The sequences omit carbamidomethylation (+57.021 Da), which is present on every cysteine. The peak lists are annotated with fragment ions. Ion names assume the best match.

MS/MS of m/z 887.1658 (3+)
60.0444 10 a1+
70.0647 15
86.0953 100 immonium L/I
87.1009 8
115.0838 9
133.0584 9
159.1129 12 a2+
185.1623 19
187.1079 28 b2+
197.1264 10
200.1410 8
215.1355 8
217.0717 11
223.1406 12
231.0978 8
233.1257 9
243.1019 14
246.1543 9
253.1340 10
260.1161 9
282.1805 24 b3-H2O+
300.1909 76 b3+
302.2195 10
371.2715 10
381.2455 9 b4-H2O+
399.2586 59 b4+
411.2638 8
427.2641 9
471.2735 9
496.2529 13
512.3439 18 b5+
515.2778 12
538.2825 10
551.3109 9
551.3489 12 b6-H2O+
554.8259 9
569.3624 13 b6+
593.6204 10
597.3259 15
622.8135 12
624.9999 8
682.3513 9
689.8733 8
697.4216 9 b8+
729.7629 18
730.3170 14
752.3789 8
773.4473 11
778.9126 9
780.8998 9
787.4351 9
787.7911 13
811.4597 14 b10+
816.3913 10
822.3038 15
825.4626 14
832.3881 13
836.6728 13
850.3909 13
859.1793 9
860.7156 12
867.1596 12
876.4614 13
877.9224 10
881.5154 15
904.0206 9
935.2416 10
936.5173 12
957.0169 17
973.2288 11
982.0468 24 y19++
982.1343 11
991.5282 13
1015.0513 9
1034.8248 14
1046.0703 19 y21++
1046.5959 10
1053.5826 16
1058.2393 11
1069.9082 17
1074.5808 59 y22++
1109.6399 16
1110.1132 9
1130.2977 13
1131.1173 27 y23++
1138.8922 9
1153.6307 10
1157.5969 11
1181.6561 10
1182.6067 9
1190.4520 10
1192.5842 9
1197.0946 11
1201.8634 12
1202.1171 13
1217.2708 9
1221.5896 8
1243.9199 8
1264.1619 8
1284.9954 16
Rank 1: SVLVLGGAGGVGTHIIQLAKHVFGASK[Carbamyl] (prob. 30%); else SVLVLGGAGGVGTHIIQLAK[Carbamyl]HVFGASK (prob. 5%); else none of these (prob. 65%)

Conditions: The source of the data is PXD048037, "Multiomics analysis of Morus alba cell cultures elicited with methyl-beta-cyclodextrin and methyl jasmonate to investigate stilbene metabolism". Sample origin: Morus alba. Sample conditions: material: suspension culture cells; extract: total protein, phenol extraction, tryptic digest. Proteins were proteolysed with trypsin. MS instrument: 6550 iFunnel Q-TOF LC/MS | fragmentation: CID.